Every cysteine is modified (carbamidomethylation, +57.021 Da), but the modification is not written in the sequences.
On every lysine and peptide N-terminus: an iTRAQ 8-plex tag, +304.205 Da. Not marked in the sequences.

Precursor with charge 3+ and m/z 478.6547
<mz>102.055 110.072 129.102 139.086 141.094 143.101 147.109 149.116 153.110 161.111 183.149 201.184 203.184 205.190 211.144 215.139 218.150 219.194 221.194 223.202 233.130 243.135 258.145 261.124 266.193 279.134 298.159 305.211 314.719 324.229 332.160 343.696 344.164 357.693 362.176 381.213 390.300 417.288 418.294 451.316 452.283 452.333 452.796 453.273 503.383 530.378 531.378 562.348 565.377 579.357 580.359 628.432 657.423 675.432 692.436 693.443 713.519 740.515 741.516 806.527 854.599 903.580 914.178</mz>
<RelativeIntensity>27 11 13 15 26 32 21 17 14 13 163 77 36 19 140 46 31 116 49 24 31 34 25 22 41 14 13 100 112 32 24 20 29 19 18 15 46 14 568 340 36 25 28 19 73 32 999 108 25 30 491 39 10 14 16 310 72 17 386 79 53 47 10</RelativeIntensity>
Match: LLPLLEK
Estimated confidence: tentative, 45%
Close rivals: LIPLLEK - speculative, 25%; LIPILEK - speculative, 25%
The I/L forms fit the peaks equally well.
Measured neutral mass: 1432.942 Da
Fragment ions (first sequence): immonium E at 102.06, int(LP-CO) at 183.15, int(LP) at 211.14, int(LE-CO) at 215.14, int(LE) at 243.14, tag ion at 305.21, int(LPL) at 324.23, a1 at 390.30, b1 at 418.29, y1 at 451.32, int(PLLE) at 453.27, a2 at 503.38, b2 at 531.38, y2-H2O at 562.35, y2 at 580.36, b3 at 628.43, y3-H2O at 675.43, y3 at 693.44, a4 at 713.52, b4 at 741.52, y4 at 806.53, b5 at 854.60, y5 at 903.58

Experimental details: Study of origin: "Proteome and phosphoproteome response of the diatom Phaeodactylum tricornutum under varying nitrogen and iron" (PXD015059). The sample is from Phaeodactylum tricornutum. Recorded for this sample: material: cells. The digestion used trypsin. The instrument used was LTQ Orbitrap Velos.